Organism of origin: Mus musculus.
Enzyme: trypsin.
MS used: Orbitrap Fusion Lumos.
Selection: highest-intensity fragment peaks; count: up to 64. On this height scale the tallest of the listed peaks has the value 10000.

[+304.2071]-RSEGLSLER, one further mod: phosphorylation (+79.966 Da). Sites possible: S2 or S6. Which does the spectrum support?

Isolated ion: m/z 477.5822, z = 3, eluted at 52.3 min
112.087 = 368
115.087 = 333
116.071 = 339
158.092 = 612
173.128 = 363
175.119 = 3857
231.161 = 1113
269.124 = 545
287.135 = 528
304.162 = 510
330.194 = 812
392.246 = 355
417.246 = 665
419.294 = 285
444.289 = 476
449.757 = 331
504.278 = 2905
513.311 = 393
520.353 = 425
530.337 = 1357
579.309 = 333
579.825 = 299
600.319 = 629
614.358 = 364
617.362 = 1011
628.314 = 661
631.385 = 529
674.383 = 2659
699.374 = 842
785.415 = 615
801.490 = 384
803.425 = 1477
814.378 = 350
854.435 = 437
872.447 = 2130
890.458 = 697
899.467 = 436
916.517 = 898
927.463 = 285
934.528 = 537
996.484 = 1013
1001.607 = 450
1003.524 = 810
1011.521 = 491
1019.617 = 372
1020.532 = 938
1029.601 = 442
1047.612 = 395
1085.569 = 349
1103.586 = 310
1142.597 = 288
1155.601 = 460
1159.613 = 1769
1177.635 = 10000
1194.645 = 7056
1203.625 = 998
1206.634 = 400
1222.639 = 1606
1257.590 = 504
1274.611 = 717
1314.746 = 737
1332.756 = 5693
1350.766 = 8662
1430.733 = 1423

Placement on S2 fits y4 at 504.278, y6 at 674.383 and y7 at 803.425; placement on S6 does not. It sits on S2: [+304.2071]-RS[+79.9663]EGLSLER.

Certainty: secure, 99%
Fragment annotation: imm R-NH3 (112.09); y1-NH3 (158.09); y1 (175.12); b1^2 (231.16); y2-NH3 (287.14); y2 (304.16); b3-H3PO4^2 (330.19); y3 (417.25); y4 (504.28); b2-H3PO4 (530.34); b8-H3PO4^2 (579.83); a2 (600.32); y5 (617.36); b2 (628.31); y6 (674.38); y7-H2O (785.42); y7 (803.43); b4 (814.38); y8-H3PO4 (872.45); a5 (899.47); b6-H3PO4 (916.52); b5 (927.46); b6-H2O (996.48); b7-H3PO4 (1029.60); p (1430.73)